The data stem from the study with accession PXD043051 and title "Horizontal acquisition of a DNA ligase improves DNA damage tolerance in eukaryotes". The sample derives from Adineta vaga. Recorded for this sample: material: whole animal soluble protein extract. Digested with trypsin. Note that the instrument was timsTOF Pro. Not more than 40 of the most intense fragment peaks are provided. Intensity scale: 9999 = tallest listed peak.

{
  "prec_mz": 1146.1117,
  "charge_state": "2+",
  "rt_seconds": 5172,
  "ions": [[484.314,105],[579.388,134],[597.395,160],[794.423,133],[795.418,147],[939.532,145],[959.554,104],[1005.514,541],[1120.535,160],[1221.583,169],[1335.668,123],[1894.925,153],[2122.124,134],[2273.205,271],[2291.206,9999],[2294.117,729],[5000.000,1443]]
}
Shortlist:
#1 GLLISLC[Carbamidomethyl]SLLTDPNPEHGLNK - 90%
Mods: carbamidomethylation on C7
Elemental formula: C100H167N27O32S
Calculated monoisotopic mass: 2290.1991 Da
Mass error: +4.2 ppm
Share of listed intensity explained: 80%
Bond coverage: 7 of 20
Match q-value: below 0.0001
Assigned peaks:
| m/z | ion |
|---|---|
| 484.314 | b5 |
| 579.388 | b6-18 |
| 597.395 | b6 |
| 794.423 | y7 |
| 939.532 | b9-18 |
| 1005.514 | y9 |
| 1120.535 | y10 |
| 1221.583 | y11 |
| 1894.925 | y17 |
| 2291.206 | precursor |